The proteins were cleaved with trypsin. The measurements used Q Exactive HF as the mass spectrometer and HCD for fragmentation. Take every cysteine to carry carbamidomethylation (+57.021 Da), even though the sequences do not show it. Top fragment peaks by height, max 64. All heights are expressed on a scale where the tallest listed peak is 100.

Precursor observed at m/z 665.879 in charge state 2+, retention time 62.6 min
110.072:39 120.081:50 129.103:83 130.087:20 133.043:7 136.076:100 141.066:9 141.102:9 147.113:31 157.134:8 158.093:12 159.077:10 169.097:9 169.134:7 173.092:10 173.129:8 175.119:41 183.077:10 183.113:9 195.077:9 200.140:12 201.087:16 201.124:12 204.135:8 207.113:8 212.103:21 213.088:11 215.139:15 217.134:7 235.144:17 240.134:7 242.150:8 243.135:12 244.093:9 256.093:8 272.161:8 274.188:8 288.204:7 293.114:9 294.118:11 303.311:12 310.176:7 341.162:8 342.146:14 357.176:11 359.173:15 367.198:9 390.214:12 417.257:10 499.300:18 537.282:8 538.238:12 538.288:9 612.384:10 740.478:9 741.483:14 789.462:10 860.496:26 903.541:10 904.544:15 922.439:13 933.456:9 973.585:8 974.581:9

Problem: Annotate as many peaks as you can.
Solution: 136.076 (imm. Y), 175.119 (y1), 499.300 (y4), 215.139 (a2), 158.093 (y1-NH3), 243.135 (b2), 357.176 (b3), 612.384 (y5), 903.541 (y7), 740.478 (y6), 974.581 (y8), 288.204 (y2)

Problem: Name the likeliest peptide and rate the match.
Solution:
* LENAYKIPNLR [99%]

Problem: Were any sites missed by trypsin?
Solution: 1; cleavage was missed after K6.

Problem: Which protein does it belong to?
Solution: Aldehyde oxidase 3 (Aox3, G3X982), residues 890 to 900.

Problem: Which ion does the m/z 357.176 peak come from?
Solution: m/z 357.176, ion b3, the first 3 residues (LEN), charge 1+.